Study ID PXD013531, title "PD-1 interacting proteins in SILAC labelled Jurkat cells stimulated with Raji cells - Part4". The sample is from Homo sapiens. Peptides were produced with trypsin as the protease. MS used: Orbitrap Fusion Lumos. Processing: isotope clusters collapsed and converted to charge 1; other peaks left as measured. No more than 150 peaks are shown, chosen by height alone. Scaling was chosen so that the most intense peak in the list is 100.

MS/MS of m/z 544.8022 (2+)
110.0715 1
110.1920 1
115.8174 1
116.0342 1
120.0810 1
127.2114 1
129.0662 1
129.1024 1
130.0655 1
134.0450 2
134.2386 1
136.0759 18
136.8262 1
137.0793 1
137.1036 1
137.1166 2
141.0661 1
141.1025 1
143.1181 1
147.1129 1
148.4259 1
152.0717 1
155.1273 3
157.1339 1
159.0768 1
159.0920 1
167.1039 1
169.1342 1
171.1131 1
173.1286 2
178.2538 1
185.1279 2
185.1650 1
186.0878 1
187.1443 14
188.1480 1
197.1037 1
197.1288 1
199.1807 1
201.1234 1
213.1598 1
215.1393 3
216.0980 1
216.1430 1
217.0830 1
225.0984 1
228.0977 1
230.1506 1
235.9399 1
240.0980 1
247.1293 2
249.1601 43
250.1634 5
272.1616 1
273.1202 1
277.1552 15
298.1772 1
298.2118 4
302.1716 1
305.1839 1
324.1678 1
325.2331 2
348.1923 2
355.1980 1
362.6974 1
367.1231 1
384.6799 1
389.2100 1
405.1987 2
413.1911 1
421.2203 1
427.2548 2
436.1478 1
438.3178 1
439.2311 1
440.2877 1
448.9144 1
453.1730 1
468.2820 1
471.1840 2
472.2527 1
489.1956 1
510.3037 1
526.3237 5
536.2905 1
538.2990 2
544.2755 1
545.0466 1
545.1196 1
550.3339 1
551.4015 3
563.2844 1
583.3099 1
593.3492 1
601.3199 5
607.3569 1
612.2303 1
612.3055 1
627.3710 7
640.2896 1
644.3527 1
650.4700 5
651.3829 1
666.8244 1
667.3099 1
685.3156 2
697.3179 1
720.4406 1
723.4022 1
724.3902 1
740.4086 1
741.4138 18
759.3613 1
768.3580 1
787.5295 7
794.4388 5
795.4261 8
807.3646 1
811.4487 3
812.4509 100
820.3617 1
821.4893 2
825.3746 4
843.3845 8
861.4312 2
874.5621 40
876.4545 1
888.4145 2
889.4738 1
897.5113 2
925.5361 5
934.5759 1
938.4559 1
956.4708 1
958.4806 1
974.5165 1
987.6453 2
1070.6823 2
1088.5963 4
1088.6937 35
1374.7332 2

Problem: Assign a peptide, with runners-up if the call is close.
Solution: YIANTVELR(+10.01) (99%)

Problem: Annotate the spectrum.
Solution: 185.13 is y(1); 298.21 is y(2); 427.25 is y(3); 526.32 is y(4); 627.37 is y(5); 741.41 is y(6); 812.45 is y(7); 925.54 is y(8); 277.16 is b(2); 348.19 is b(3); 563.28 is b(5); 305.18 is y(5)-18^2+; 723.40 is y(6)-18; 724.39 is y(6)-17; 362.70 is y(6)-17^2+; 794.44 is y(7)-18; 795.43 is y(7)-17; 249.16 is a(2); 536.29 is parent-17^2+; 1088.60 is parent; 173.13 is internal TV-28; 186.09 is internal AN; 201.12 is internal TV; 216.10 is internal NT; 136.08 is imm. Y; 137.08 is imm. Y isotope; 250.16 is a(2) isotope

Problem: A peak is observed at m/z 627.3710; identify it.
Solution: m/z 627.3710 is identified as y(5), representing the last 5 residues (TVELR), charge 1+.

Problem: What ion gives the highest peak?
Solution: Assignment for m/z 812.4509: y(7), i.e. the last 7 residues (ANTVELR), charge 1+.